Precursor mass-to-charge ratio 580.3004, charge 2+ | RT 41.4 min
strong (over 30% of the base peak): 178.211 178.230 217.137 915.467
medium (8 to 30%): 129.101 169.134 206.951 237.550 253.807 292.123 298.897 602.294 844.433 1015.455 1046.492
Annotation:
y4	602.294
y5 +K[GG]	844.433
y6 +A	915.467
y7 +M	1046.492
a2	217.137
Leading candidate: IMAK[GG]YYTR [near certain]
Elemental formula: C52H82N14O14S | Calculated monoisotopic mass: 1158.5856 Da | Explained intensity: 42% | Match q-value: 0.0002 | Protein: 26S proteasome non-ATPase regulatory subunit 12 (PSMD12, O00232) | Protein's organism: Homo sapiens | Precursor neutral mass: 1158.586 Da

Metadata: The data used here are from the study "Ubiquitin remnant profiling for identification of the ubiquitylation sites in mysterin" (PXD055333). Derived from Homo sapiens. Recorded for this sample: strain: HEK293T; material: cells; genotype: mysterin RZ finger mutant (H4509A) overexpression; extract: K-ε-GG ubiquitin remnant peptide enrichment. Digestion enzyme: trypsin. MS instrument: Orbitrap Fusion Lumos | fragmentation: HCD.